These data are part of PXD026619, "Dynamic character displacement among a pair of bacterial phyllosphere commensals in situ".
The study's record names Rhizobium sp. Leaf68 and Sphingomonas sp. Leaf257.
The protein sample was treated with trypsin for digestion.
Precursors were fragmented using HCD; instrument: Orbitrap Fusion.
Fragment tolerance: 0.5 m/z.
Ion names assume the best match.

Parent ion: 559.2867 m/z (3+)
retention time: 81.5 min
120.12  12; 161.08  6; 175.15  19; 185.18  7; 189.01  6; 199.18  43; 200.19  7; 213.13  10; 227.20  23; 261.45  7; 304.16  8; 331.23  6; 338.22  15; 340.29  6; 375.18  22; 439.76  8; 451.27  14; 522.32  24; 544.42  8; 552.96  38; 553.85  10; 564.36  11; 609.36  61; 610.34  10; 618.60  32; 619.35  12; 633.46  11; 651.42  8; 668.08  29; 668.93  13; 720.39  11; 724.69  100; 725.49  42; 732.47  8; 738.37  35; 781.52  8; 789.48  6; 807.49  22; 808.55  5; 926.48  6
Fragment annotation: [(120.12, "F immonium"), (175.15, "y1"), (304.16, "y2"), (338.22, "b3"), (375.18, "y3"), (451.27, "b4"), (522.32, "y4"), (564.36, "b5"), (609.36, "y5"), (610.34, "y5 13C"), (633.46, "b6-H2O"), (651.42, "b6"), (720.39, "y6-H2O"), (732.47, "b7-H2O"), (738.37, "y6"), (789.48, "b8-H2O"), (807.49, "b8"), (808.55, "b8 13C"), (926.48, "y8")]
Proposed sequence: SIHLLSVGMESFAER
Certainty: confident
Runners-up: nothing close
PTMs: none; Explained intensity: 42%; Source protein: Fumarate hydratase class II (fumC, A0ABU5LU46); Position in protein: 376-390; Observed mass: 1674.838 Da; Residues the ladder does not order: S1-H3